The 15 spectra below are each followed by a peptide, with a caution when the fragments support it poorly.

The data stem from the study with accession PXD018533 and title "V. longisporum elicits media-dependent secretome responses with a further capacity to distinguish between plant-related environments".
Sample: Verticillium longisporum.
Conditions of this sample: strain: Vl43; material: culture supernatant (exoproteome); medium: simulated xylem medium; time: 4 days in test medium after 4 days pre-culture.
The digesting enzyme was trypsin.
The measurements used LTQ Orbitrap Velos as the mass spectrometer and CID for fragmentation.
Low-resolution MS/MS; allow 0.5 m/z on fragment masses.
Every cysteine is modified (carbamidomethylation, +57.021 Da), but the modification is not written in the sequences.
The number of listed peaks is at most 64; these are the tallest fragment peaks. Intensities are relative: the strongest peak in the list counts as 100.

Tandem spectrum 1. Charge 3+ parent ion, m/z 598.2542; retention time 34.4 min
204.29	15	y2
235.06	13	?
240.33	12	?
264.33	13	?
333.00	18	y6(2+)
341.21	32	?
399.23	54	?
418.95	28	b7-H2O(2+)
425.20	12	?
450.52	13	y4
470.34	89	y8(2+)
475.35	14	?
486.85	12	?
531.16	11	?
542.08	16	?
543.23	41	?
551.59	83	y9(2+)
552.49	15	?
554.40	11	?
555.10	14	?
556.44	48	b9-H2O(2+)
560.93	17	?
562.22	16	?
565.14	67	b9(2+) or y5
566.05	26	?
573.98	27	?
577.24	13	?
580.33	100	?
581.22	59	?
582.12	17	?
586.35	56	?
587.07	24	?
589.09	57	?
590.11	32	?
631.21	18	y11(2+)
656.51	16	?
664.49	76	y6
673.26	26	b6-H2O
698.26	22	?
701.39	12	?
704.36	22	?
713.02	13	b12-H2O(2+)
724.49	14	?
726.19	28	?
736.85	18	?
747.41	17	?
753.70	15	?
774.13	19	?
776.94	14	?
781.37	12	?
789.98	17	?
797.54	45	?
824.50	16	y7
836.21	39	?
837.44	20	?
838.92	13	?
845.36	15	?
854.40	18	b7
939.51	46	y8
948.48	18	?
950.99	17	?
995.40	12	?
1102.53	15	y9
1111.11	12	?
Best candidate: EKDCSAYN(deam)CVDVFGK (99%)
Precursor error: -2.0 ppm
Explained intensity: 34%
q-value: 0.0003

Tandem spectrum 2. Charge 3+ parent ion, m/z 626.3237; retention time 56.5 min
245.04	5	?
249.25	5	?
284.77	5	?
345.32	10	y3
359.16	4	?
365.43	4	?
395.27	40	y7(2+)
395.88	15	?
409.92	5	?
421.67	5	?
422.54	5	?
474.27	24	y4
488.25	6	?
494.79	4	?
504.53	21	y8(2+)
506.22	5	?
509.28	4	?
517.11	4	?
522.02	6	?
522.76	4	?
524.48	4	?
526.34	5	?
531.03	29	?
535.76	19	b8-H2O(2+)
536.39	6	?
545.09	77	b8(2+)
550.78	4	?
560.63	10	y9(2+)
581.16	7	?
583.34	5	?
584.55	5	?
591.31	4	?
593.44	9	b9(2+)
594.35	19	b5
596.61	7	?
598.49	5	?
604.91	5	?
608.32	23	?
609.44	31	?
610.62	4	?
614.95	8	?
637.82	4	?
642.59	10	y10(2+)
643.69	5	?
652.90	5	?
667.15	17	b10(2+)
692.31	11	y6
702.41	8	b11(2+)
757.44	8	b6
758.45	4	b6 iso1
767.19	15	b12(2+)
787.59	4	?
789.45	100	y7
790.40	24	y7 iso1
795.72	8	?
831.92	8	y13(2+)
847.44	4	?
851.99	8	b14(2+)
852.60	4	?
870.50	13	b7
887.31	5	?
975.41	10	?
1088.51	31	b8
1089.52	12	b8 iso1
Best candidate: TLHEIYLW(diox)PFAEGIR (90%)
Precursor error: -1.4 ppm
Explained intensity: 64%
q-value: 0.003

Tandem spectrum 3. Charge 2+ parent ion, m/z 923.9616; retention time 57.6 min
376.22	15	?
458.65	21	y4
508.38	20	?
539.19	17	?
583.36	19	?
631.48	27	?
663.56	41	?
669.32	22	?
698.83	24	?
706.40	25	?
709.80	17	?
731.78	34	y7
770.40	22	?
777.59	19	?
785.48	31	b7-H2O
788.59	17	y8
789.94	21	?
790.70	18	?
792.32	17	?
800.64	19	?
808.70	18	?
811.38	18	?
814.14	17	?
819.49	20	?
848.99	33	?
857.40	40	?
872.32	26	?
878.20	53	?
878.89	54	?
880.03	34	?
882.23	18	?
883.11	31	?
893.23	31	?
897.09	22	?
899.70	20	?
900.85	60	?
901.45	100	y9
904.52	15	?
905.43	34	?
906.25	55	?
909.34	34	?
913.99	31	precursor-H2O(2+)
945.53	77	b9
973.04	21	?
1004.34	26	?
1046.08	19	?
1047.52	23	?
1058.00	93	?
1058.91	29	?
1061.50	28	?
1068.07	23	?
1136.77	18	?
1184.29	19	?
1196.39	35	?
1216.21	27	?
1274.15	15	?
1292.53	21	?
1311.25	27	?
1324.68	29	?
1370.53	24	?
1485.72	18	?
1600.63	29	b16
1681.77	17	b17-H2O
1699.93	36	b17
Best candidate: DVCEDAIAALGTGDVLVK isolated at M+1 (30%)

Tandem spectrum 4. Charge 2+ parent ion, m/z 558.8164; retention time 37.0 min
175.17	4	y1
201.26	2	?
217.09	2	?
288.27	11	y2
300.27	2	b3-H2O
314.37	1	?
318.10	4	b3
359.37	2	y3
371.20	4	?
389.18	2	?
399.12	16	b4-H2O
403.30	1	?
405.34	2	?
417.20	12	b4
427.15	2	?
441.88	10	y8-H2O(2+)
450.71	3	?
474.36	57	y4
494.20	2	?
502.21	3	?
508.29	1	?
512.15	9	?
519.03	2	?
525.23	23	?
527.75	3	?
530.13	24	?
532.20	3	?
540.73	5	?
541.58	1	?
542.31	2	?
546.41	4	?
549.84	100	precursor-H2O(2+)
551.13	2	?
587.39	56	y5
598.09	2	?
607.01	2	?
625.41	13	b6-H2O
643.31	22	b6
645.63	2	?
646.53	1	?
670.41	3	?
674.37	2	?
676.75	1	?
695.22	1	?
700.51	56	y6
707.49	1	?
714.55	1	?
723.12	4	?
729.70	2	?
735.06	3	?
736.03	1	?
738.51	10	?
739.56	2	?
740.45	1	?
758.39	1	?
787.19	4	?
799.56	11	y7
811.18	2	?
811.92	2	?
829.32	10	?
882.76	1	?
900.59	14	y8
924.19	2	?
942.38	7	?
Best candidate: TDTVILN(deam)AIR (99%)
Precursor error: -0.4 ppm
Explained intensity: 69%
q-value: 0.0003

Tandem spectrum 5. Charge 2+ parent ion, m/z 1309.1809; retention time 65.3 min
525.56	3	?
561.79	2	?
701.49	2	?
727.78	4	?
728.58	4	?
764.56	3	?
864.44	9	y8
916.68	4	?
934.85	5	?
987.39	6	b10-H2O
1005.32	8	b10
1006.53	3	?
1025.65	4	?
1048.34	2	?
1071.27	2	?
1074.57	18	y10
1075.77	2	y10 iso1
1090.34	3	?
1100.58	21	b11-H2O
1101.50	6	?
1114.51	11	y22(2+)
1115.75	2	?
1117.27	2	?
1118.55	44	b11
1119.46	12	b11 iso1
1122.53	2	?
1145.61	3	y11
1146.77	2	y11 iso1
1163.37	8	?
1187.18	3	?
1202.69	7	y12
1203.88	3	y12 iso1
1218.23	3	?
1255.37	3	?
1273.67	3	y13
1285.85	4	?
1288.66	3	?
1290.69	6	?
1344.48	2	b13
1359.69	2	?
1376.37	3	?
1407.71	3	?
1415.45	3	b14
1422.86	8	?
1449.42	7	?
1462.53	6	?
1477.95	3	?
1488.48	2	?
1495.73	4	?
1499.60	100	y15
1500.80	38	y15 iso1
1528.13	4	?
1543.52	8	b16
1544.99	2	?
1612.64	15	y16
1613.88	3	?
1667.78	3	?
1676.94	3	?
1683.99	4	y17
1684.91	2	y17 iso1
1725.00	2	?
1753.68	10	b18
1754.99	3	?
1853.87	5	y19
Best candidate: GYGIPFQ(deam)GLAIPQ(deam)AGAPLPELFSGSK (85%)
Precursor error: -0.1 ppm
Explained intensity: 71%
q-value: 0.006

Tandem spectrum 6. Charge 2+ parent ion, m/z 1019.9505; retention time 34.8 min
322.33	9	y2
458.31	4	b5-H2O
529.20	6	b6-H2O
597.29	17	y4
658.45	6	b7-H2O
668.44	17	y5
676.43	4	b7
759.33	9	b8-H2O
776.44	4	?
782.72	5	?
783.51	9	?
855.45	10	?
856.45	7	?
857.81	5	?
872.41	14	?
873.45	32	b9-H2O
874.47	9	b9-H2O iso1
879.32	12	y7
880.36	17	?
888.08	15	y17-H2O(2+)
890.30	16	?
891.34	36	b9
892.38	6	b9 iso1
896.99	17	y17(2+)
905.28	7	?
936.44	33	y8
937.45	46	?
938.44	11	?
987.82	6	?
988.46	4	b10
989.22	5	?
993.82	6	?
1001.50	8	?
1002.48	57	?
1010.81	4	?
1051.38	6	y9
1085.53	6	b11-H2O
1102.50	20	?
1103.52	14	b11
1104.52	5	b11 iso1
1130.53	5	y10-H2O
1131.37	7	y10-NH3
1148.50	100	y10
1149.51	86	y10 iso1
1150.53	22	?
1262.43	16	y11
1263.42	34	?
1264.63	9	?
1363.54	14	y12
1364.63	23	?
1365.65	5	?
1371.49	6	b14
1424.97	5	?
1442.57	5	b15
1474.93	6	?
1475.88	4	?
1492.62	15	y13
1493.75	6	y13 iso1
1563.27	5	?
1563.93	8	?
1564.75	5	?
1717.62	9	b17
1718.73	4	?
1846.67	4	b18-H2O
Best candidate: VFGTAAQ(deam)TNPDGPNACDFR (55%); alternatively VFGTAAQTN(deam)PDGPNACDFR (35%)

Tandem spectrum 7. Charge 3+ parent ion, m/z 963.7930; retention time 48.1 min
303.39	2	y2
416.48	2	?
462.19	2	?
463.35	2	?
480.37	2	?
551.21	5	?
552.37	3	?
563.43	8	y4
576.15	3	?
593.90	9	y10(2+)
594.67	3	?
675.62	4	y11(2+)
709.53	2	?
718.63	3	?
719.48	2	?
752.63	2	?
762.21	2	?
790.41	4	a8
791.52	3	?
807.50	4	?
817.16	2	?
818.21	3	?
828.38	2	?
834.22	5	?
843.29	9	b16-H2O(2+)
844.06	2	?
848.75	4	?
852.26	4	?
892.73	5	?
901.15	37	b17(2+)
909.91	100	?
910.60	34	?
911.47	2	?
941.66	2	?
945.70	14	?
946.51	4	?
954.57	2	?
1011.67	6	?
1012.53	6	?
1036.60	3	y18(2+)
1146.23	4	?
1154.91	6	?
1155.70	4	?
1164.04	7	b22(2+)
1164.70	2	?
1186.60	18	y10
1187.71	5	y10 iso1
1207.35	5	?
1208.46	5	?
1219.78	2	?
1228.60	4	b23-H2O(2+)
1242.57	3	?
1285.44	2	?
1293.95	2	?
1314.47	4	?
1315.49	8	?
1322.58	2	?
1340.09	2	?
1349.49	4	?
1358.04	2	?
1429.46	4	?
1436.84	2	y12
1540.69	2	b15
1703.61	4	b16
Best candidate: RTDGTSTVYDNN(deam)GASYPIQDAVFLQR (75%); alternatively RTDGTSTVYDN(deam)NGASYPIQDAVFLQR (15%)

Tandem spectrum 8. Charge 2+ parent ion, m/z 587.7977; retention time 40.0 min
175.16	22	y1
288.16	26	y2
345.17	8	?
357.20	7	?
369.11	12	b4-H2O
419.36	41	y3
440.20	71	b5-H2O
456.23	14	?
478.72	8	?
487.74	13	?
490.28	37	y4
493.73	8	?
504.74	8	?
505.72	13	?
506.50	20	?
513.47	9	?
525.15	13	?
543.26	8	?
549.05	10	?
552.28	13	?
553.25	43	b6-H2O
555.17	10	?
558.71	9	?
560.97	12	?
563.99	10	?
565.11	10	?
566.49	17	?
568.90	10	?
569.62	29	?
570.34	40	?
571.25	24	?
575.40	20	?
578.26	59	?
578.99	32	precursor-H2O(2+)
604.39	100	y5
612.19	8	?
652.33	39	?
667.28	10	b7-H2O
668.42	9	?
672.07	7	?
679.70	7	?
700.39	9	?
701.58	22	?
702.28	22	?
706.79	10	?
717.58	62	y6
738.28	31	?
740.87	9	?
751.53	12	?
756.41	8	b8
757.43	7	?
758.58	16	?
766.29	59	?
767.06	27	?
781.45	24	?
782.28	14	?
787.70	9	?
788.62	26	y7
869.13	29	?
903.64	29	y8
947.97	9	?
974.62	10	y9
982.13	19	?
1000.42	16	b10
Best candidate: Q(deam)AADALNAMIR (99%)
Precursor error: -0.3 ppm
Explained intensity: 41%
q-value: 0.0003

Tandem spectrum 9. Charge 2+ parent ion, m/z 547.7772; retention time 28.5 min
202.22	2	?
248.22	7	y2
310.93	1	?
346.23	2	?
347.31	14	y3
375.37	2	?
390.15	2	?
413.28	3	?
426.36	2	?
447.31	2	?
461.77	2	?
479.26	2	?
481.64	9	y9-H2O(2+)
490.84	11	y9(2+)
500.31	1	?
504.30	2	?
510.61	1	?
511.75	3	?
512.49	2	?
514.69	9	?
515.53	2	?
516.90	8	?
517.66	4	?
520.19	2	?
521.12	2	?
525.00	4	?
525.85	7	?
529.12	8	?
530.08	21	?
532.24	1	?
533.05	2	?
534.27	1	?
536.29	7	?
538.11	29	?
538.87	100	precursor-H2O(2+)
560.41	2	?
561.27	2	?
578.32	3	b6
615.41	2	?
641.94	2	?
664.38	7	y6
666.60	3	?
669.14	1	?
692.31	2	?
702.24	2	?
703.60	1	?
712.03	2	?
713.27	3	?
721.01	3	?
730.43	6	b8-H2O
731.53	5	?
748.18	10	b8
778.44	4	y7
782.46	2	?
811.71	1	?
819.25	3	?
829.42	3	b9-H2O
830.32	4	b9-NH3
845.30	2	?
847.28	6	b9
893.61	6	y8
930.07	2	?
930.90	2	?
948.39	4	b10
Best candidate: GGSN(deam)NFGIVTK (95%); alternatively GGSNN(deam)FGIVTK (5%)
Precursor error: -0.5 ppm
Explained intensity: 52%
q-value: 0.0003

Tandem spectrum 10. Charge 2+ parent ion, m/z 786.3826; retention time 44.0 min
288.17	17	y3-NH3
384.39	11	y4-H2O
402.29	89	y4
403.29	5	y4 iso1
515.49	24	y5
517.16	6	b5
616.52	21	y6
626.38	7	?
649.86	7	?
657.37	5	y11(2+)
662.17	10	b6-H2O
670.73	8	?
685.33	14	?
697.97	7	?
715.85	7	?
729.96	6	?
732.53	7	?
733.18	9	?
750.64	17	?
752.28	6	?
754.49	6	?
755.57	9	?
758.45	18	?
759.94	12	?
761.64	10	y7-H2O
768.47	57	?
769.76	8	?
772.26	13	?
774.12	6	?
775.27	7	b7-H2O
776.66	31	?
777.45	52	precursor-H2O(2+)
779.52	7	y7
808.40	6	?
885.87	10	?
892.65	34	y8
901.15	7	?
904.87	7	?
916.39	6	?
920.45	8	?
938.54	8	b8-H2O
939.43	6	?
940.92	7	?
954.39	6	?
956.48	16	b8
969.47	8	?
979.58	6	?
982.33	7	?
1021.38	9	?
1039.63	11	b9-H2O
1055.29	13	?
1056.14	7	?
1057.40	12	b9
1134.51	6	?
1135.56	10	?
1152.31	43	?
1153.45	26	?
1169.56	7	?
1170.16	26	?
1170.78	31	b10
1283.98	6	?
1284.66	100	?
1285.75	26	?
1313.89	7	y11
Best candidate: SNGED(me)YLYTLPGTK (75%); alternatively SNGE(me)DYLYTLPGTK (10%)

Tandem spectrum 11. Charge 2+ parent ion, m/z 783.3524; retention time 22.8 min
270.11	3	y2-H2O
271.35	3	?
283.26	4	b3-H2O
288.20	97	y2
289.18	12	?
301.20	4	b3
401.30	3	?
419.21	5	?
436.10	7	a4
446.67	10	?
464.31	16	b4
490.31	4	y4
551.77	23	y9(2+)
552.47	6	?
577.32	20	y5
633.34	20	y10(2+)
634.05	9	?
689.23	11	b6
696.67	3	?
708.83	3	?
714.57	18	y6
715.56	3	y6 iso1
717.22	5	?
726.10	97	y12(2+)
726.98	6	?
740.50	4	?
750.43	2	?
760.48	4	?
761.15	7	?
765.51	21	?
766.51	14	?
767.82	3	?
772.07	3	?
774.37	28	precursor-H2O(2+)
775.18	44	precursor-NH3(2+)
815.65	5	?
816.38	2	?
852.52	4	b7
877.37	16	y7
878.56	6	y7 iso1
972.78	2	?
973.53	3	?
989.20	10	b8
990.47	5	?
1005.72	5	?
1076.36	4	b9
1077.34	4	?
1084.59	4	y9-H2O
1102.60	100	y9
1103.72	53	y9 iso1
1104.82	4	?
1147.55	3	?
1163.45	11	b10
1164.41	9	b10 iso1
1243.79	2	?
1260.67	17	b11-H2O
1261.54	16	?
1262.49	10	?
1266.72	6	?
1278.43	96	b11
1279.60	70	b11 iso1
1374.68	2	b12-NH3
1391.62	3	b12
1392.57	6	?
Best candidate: N(deam)GQYPQYHSSDIR (85%); alternatively NGQ(deam)YPQYHSSDIR (10%)
Precursor error: -0.2 ppm
Explained intensity: 80%

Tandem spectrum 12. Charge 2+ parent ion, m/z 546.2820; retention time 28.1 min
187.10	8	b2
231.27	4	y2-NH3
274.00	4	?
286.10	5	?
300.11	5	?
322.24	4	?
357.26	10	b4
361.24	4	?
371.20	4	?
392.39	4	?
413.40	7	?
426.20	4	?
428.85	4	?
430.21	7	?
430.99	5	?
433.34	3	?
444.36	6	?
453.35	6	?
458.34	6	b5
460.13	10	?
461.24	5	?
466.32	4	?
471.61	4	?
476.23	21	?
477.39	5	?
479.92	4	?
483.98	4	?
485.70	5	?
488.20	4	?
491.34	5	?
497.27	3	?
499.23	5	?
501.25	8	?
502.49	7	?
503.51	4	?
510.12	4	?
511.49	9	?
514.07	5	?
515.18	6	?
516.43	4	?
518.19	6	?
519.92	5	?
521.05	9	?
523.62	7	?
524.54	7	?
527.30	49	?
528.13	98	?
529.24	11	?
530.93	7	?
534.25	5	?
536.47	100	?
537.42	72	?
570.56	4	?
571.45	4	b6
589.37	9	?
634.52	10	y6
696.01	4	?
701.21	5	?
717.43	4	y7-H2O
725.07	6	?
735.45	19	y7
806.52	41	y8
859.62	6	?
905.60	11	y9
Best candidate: N(deam)AVATLDSATK (95%)
Precursor error: -1.1 ppm
Explained intensity: 16%
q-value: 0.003

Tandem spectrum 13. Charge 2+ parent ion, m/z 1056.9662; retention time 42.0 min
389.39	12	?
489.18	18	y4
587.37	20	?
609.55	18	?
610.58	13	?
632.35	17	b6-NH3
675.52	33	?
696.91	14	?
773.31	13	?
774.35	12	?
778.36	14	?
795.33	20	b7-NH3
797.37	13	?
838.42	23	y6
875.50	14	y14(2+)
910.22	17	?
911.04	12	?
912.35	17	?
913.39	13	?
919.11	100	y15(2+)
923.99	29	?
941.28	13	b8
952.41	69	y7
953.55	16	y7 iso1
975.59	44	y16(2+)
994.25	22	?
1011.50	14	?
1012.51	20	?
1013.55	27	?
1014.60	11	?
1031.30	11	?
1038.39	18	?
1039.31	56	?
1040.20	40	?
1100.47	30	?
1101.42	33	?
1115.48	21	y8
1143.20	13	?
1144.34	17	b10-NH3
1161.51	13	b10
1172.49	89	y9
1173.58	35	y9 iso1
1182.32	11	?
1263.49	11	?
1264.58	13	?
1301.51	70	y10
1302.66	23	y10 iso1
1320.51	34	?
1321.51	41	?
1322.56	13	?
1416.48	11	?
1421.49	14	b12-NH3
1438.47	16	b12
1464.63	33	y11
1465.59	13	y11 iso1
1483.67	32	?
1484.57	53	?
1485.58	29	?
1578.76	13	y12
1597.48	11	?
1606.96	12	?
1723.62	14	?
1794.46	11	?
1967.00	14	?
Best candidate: YLSGNNYEGYNYWQVDK (99%)
Precursor error: -2.2 ppm
Explained intensity: 45%
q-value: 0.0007

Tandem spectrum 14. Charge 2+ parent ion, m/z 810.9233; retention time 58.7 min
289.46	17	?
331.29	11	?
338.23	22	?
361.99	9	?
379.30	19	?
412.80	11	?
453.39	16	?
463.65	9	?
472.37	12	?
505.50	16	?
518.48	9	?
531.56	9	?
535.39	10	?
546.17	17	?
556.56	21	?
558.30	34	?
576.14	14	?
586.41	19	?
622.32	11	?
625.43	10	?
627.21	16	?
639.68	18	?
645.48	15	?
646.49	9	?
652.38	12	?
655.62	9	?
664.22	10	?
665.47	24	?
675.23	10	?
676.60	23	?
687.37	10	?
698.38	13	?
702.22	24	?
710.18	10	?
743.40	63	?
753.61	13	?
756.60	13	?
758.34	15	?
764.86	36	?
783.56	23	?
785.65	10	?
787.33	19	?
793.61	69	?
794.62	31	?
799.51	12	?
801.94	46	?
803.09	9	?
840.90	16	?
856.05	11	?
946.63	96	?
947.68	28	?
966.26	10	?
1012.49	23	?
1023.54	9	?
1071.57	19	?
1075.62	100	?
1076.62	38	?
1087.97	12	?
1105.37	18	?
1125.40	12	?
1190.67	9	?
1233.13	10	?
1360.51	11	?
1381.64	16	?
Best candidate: none found

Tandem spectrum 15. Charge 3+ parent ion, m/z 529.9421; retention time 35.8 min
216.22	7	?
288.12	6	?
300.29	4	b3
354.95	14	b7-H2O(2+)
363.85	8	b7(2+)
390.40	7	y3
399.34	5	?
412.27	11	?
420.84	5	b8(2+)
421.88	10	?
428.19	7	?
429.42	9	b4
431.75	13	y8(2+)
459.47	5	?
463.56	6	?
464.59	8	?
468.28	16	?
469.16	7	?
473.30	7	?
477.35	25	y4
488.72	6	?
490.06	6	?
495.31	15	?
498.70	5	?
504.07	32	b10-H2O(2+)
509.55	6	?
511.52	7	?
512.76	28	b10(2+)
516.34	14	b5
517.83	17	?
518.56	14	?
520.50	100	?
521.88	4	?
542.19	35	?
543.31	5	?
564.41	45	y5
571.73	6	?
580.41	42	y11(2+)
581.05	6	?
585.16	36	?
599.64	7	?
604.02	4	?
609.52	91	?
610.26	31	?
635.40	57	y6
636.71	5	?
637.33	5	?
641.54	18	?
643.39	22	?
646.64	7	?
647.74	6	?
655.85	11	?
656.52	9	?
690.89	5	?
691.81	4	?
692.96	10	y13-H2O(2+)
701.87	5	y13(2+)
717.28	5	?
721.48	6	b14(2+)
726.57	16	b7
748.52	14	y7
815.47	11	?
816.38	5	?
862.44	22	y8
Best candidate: GKNQ(deam)SPINLASSGWK (65%); alternatively GKN(deam)QSPINLASSGWK (30%)